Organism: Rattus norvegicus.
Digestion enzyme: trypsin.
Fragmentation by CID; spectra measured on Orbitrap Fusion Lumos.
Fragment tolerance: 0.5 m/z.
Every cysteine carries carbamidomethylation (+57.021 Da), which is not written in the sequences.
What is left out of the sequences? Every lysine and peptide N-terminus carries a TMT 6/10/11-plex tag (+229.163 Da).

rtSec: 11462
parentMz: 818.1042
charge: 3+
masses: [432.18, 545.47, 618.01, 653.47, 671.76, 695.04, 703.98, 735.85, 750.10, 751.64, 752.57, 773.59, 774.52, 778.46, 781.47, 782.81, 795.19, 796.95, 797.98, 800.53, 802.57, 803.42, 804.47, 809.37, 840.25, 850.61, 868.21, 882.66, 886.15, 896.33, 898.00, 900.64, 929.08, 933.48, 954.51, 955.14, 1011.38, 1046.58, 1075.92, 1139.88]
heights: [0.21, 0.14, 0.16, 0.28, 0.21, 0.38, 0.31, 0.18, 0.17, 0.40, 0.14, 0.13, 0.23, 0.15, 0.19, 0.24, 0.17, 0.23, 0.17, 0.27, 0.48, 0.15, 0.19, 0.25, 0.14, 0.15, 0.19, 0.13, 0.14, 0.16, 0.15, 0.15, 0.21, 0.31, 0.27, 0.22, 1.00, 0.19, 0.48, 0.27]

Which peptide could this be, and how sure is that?
LHTSLPVQEATLCDLLEQR
Match confidence: 0.99
Alternatives: none

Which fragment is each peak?
y3 432.18
y4 545.47
y6 773.59
y7 933.48
y8 1046.58
b5 781.47
b9^2+ 618.01
b10^2+ 653.47
b11^2+ 703.98
b14^2+ 898.00
b15^2+ 954.51
b16^2+ 1011.38
b17^2+ 1075.92
b18^2+ 1139.88
b11-18^2+ 695.04
b12-18^2+ 751.64

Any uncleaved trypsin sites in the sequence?
No site was missed.

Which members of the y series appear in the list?
y3, y4, y6, y7 and y8.